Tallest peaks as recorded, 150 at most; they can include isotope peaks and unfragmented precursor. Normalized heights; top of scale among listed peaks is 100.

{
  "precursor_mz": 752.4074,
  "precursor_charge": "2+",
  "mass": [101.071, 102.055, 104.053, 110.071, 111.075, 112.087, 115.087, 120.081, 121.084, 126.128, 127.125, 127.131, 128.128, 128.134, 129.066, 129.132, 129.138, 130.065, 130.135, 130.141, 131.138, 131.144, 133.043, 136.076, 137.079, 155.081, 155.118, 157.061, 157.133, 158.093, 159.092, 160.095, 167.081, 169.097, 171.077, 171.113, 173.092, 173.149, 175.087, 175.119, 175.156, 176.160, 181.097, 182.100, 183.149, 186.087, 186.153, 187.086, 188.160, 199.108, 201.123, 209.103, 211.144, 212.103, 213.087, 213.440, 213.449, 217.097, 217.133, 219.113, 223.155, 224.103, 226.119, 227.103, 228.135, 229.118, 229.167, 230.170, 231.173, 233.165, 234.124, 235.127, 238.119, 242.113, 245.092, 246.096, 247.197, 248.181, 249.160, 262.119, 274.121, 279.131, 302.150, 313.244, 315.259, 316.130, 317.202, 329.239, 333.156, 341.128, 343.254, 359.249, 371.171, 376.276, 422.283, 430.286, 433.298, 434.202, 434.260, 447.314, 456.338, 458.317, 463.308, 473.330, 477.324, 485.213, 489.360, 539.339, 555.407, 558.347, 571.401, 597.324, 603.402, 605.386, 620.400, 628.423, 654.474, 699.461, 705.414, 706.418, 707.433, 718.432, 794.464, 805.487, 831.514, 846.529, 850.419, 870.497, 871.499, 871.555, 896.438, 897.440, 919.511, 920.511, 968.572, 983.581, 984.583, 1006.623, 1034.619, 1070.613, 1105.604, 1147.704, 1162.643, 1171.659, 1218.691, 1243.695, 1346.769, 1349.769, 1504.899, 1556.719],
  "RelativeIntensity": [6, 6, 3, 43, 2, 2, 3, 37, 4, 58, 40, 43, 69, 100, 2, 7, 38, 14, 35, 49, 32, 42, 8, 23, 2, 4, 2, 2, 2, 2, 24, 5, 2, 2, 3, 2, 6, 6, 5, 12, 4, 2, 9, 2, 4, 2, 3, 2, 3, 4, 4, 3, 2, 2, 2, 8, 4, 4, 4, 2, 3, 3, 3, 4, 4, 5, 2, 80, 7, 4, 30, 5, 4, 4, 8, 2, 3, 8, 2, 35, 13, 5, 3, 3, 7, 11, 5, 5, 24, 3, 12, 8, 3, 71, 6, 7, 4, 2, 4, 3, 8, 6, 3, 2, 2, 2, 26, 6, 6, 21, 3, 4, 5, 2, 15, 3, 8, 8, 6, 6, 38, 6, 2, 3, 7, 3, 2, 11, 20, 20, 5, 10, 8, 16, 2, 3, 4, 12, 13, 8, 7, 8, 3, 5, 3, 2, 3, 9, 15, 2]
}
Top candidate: NFATSLYSMIK(tmt)
Confidence: 99%
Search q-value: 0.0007
Assigned peaks:
m/z 128.134: tag reporter
m/z 230.170: intact tag
m/z 376.276: y1
m/z 128.128: tag reporter
m/z 126.128: tag reporter
m/z 130.141: tag reporter
m/z 127.131: tag reporter
m/z 131.144: tag reporter
m/z 127.125: tag reporter
m/z 707.433: y4
m/z 129.138: tag reporter
m/z 120.081: imm(F)
m/z 262.119: b2
m/z 130.135: tag reporter
m/z 131.138: tag reporter
m/z 234.124: a2
m/z 489.360: y2
m/z 333.156: b3
m/z 136.076: imm(Y)
m/z 620.400: y3
m/z 316.130: b3-17
m/z 870.497: y5
m/z 359.249: y1-17
m/z 245.092: b2-17
m/z 1070.613: y7
m/z 129.132: tag reporter
m/z 231.173: intact tag+i
m/z 1171.659: y8
m/z 235.127: a2+i
m/z 121.084: imm(F)+i
m/z 984.583: y6+i
m/z 104.053: imm(M)
m/z 983.581: y6
m/z 434.202: b4
m/z 137.079: imm(Y)+i
m/z 246.096: b2-17+i

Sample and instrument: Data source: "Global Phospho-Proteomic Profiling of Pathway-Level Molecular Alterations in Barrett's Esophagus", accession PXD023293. The biological material was derived from Homo sapiens. Recorded for this sample: material: esophageal biopsy; multiplexed: Barrett's esophagus, paired adjacent normal and non-Barrett's control biopsies. The digesting enzyme was trypsin. MS instrument: Q Exactive HF-X. Multiply charged fragments may be listed at their singly charged m/z, since the data were charge-deconvoluted.